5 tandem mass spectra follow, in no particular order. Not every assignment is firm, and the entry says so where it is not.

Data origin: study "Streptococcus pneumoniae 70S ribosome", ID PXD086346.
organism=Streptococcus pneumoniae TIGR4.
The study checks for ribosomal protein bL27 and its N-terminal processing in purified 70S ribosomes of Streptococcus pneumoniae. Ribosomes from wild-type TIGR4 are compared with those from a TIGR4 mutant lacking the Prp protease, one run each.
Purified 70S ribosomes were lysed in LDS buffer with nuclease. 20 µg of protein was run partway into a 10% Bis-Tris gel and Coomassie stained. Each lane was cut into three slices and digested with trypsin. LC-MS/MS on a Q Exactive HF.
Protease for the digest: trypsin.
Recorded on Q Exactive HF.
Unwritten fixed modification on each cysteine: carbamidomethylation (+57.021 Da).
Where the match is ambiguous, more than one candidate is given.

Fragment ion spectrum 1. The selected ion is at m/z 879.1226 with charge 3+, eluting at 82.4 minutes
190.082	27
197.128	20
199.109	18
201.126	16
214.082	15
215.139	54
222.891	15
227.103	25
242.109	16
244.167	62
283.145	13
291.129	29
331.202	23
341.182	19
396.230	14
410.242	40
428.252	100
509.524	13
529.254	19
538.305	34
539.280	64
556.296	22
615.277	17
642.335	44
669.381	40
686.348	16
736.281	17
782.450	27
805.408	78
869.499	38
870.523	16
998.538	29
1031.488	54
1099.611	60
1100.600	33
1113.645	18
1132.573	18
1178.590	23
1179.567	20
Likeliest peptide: KGDIDIYPEFTGTVTESLLQPSPK - 0.99
Elemental formula: C119H187N27O40
Assigned peaks:
y2: 244.17
y3: 331.20
y4: 428.25
y5: 556.30
y6: 669.38
y8: 869.50
y9: 998.54
y10: 1099.61
b5: 529.25
b6: 642.34
b7: 805.41
b9: 1031.49
b10: 1178.59
y4-H2O: 410.24
y5-H2O: 538.31
y5-NH3: 539.28
b3-H2O: 283.15
b4-H2O: 396.23
b4-NH3 2+: 199.11
internal-PE: 227.10

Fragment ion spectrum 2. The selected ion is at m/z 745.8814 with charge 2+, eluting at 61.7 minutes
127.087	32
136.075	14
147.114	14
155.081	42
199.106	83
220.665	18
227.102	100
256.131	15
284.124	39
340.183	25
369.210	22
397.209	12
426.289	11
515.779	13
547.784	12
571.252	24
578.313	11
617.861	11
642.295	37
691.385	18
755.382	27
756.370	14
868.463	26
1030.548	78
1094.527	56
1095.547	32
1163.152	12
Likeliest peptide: IGPEPEILANM[Oxidation]YK - 0.80; alternatively LGPEPEILANM[Oxidation]YK - 0.15
The sequence fits with Ile and with Leu.
Assigned peaks, assuming the first:
y1: 147.11
y4: 571.25
y5: 642.30
y6: 755.38
y7: 868.46
y9 2+: 547.78
b4: 397.21
y6-CH4SO: 691.39
internal-GPE: 284.12
imm. Y: 136.08

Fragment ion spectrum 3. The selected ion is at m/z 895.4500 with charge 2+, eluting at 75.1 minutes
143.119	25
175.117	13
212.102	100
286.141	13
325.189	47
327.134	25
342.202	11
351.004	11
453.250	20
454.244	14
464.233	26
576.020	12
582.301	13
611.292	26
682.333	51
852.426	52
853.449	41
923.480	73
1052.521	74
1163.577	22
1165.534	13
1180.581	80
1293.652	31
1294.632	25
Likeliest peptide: GIDPNLQEAGIAFGMTR - 0.99
Elemental formula: C77H124N22O25S
Assigned peaks:
y1: 175.12
y4: 464.23
y5: 611.29
y6: 682.33
y8: 852.43
y9: 923.48
y10: 1052.52
y11: 1180.58
y12: 1293.65
b3: 286.14
a2: 143.12
internal-PN: 212.10
internal-PNL: 325.19

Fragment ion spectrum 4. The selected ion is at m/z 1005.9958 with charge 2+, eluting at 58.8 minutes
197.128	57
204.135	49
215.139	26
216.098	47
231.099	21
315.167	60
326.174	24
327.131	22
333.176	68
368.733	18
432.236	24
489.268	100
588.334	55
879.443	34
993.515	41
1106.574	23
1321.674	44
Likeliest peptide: ITESQMSQLNYQVGVEGK - 0.99
Elemental formula: C85H139N23O31S
Assigned peaks:
y2: 204.14
y3: 333.18
y5: 489.27
y6: 588.33
y8: 879.44
y9: 993.52
y10: 1106.57
y12: 1321.67
b2: 215.14
y3-H2O: 315.17
b2-H2O: 197.13
b3-H2O: 326.17
internal-SQ: 216.10
internal-TE: 231.10

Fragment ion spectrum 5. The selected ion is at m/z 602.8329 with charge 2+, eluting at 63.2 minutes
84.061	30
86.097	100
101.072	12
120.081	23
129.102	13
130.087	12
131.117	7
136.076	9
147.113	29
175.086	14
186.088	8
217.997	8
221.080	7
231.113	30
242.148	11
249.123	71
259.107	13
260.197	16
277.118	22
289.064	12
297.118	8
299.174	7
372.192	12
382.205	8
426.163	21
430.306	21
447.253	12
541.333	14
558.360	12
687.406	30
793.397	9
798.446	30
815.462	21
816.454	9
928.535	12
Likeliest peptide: EFLQEQGLLK - 0.99
Elemental formula: C55H89N13O17
Assigned peaks:
y1: 147.11
y2: 260.20
y4: 430.31
y5: 558.36
y6: 687.41
y7: 815.46
b2: 277.12
y1-H2O: 129.10
y1-NH3: 130.09
y5-NH3: 541.33
b2-H2O: 259.11
b3-H2O: 372.19
a2: 249.12
internal-QG: 186.09
internal-LQ: 242.15
internal-QGL: 299.17
imm. L/I: 86.10
imm. Q: 101.07
imm. F: 120.08